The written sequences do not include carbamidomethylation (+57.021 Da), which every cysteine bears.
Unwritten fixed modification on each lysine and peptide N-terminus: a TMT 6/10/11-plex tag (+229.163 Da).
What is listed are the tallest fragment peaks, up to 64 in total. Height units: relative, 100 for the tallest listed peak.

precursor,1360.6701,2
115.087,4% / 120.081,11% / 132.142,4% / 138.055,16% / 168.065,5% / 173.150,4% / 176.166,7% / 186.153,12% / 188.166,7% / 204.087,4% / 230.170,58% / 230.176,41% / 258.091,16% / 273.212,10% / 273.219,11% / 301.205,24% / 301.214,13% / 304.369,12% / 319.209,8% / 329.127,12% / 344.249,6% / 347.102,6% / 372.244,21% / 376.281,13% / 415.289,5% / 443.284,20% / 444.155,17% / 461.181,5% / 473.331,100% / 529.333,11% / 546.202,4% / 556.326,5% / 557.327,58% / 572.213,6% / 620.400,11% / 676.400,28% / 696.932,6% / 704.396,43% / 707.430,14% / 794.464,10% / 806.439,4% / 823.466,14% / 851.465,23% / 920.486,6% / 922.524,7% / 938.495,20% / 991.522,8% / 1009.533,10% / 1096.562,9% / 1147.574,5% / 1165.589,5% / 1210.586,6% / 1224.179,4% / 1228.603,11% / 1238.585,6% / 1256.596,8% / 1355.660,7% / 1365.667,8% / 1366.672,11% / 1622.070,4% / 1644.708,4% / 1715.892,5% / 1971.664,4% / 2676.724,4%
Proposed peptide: AAANFFSASCVPCADQSSFPK (prob. 0.99)
PTMs: only the fixed ones
Formula: C114[13C]8H184N28[15N]2O36S2
Theoretical neutral mass: 2719.3140 Da
Cleavages seen: 17 of 20
Protein's organism: Bos taurus
Neutral mass: 2719.326 Da
Peak assignments: 376.281 [y1] | 473.331 [y2] | 620.400 [y3] | 707.430 [y4] | 794.464 [y5] | 922.524 [y6] | 1365.667 [y10] | 301.205 [b1] | 372.244 [b2] | 443.284 [b3] | 557.327 [b4] | 704.396 [b5] | 851.465 [b6] | 938.495 [b7] | 1009.533 [b8] | 1096.562 [b9] | 1256.596 [b10] | 1355.660 [b11] | 920.486 [b7-H2O] | 991.522 [b8-H2O] | 1238.585 [b10-H2O] | 273.212 [a1] | 344.249 [a2] | 415.289 [a3] | 529.333 [a4] | 676.400 [a5] | 823.466 [a6] | 1228.603 [a10] | 258.091 [int(PC)] | 329.127 [int(PCA)] | 347.102 [int(CAD)] | 444.155 [int(PCAD)] | 572.213 [int(PCADQ)] | 120.081 [imm(F)] | 230.170 [cleaved tag] | 1366.672 [y10 isotope]

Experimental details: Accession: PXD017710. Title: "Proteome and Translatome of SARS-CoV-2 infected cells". The origin of the sample is Homo sapiens. Conditions of this sample: run type: fraction series; material: cells; fraction: 7. Cleaved with trypsin. For these measurements the instrument was Q Exactive HF and fragmentation was done by HCD.